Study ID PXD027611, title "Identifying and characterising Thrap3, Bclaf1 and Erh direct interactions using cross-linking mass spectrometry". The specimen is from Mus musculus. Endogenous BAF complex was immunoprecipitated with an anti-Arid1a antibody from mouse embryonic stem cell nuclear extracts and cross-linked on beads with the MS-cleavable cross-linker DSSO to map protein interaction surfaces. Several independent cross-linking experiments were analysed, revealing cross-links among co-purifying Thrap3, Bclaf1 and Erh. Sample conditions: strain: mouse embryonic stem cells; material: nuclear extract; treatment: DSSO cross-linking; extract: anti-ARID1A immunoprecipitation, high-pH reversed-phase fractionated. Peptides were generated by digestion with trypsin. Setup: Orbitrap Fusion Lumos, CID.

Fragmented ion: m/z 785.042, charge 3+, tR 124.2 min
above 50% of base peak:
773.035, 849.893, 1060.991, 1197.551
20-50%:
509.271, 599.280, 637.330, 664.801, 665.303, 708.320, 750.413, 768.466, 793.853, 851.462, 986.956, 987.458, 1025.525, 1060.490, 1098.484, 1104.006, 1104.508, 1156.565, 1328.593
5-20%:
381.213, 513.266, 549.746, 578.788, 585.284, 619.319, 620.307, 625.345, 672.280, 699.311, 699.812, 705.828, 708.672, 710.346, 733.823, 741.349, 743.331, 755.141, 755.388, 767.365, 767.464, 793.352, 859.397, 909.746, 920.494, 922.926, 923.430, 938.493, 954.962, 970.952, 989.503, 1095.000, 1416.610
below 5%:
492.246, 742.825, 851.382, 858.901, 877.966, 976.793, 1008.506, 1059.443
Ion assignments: y3 381.21, y4 509.27, y5 637.33, y6 750.41, y7 851.46, y8 938.49, y9 1025.53, y9++ 513.27, y10 1156.57, y10++ 578.79, b5 625.35, b10 1098.48, b10++ 549.75, b11 1197.55, b11++ 599.28, b12 1328.59, b12++ 664.80, b13++ 708.32, b16++ 858.90, b17++ 922.93, b18++ 986.96, b19++ 1060.49, b20++ 1104.01, y4-NH3 492.25, y5-H2O 619.32, y5-NH3 620.31, y9-NH3 1008.51, y13-H2O++ 741.35, b13-H2O++ 699.31, b14-H2O++ 742.83, b15-H2O++ 793.35, b16-H2O++ 849.89, b20-H2O++ 1095.00, b12++ iso1 665.30, b13-H2O++ iso1 699.81, b14-H2O++ iso1 743.33, b15-H2O++ iso1 793.85, b16++ iso1 859.40, b17++ iso1 923.43, b18++ iso1 987.46, b19++ iso1 1060.99, b20++ iso1 1104.51
Candidates, best first:
- [Gln->pyro-Glu]-QRFPLGGDDEVMSSTLQQFSK, 99%
Calculated mass: 2352.1056 Da
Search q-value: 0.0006
Measured neutral mass: 2352.104 Da
Order not fixed by the main ion series: Q1-L5, G6-E10